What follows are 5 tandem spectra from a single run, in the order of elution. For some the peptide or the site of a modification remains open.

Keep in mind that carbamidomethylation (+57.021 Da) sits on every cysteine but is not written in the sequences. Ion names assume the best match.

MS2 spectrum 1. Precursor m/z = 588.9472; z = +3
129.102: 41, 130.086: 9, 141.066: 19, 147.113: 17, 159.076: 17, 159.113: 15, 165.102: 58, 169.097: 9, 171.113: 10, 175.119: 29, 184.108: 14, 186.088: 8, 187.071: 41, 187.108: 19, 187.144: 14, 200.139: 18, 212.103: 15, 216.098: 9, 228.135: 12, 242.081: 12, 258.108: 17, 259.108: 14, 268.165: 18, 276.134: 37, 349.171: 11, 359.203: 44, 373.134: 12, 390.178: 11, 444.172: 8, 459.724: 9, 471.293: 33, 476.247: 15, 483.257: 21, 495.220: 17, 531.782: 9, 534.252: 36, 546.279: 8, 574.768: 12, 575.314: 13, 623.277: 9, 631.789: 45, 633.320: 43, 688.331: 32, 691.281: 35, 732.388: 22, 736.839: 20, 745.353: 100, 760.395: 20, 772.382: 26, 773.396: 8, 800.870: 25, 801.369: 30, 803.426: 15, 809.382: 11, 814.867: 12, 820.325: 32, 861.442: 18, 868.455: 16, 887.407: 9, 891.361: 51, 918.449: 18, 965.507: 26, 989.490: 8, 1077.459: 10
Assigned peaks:
175.119 y1 +R
459.724 y7(2+)
574.768 y9(2+) +TE
631.789 y10(2+) +N
688.331 y11(2+) +I
745.353 y12(2+) +N
809.382 y13(2+) +Q
276.134 b2 +FQ
390.178 b3 +N
623.277 y10-NH3(2+)
736.839 y12-NH3(2+)
800.870 y13-NH3(2+)
259.108 b2-NH3
373.134 int(EEN)
801.369 y13-NH3(2+)+i
Call: FQNINTENTEENRR (0.99)
Calculated mass: 1763.8187 Da
Cleavages seen: 7 of 13
Species: Sparus aurata

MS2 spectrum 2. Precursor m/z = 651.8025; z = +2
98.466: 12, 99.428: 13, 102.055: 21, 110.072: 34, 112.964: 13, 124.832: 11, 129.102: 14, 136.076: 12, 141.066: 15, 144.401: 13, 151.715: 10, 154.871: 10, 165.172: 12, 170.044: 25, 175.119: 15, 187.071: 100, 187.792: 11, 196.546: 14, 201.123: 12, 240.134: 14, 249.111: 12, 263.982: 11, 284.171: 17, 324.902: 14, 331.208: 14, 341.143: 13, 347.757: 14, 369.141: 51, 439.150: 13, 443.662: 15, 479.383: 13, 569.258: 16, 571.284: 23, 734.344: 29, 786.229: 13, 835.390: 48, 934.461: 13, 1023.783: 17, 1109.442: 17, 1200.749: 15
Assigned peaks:
284.171 y2 +HK
571.284 y5 +ADT
734.344 y6 +Y
835.390 y7 +T
934.461 y8 +V
369.141 b4
569.258 b6 +VT
129.102 y1-H2O
341.143 a4
102.055 imm. E
110.072 imm. H
136.076 imm. Y
Call: [Gln->pyro-Glu]-QAGEVTYADTHK (0.90)
Calculated mass: 1301.5888 Da
Cleavages seen: 5 of 11
Species: Sparus aurata

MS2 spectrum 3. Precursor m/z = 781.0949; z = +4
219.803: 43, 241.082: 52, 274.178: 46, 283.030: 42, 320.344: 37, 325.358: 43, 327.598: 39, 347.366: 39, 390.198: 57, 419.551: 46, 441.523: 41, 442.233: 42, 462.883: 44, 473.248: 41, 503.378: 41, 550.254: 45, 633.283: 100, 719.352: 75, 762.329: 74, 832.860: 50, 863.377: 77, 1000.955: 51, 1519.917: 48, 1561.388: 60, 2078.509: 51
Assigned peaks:
390.198 y4
633.283 y7 +GGE
762.329 y8 +E
863.377 y9 +T
1000.955 b17(2+)
Call: LQPHPGLEKPEEEEEEEEETEGGEEGGK (0.60)

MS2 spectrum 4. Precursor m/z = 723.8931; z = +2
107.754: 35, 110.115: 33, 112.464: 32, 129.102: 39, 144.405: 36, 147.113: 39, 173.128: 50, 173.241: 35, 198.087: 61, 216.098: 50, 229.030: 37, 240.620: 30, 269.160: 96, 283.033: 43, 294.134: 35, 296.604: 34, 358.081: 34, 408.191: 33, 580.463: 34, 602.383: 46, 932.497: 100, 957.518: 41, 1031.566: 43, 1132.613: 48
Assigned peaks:
147.113 y1 +K
602.383 y6
932.497 y9 +TND
1031.566 y10 +V
1132.613 y11 +T
216.098 b3 +GGT
129.102 y1-H2O
198.087 b3-H2O
Call: GGTVTVTNDGATILK (0.90)
Calculated mass: 1445.7726 Da
Cleavages seen: 6 of 14
Species: Sparus aurata

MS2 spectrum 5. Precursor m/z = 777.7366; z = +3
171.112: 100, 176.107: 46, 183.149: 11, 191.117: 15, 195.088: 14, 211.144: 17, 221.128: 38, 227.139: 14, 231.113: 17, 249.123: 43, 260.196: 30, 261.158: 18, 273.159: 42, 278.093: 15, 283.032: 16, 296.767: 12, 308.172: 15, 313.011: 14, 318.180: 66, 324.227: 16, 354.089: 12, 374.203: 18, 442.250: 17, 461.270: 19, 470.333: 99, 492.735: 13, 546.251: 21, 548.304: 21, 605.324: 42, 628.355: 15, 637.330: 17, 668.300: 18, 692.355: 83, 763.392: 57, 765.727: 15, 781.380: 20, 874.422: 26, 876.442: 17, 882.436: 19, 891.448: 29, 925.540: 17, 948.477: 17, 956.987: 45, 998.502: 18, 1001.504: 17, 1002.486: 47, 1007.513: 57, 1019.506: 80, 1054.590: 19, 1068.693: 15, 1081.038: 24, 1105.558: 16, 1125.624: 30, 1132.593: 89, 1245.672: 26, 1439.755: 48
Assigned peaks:
260.196 y2 +LK
461.270 y4 +SN
548.304 y5 +S
605.324 y6 +G
692.355 y7 +S
763.392 y8 +A
891.448 y9 +Q
1019.506 y10 +Q
1132.593 y11 +I
1245.672 y12 +L
1439.755 y14 +GH
956.987 y19(2+)
1007.513 y20(2+) +T
1081.038 y21(2+) +F
171.112 b2 +VA
318.180 b3 +F
1001.504 y10-H2O
1002.486 y10-NH3
876.442 y17-NH3(2+)
948.477 y19-NH3(2+)
998.502 y20-H2O(2+)
874.422 b9-H2O
195.088 int(GH)
221.128 int(FT-CO)
231.113 int(FT-H2O)
249.123 int(FT)
308.172 int(GHL)
Call: VAFTGSTEVGHLIQQASGSSNLK (0.99)
Calculated mass: 2330.1866 Da
Cleavages seen: 14 of 22
Species: Sparus aurata

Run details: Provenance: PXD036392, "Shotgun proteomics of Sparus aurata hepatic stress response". The analysed material came from Sparus aurata. Recorded for this sample: material: liver; trial: hypoxia; time: 48 h. Digest: trypsin. The spectra were recorded on Q Exactive.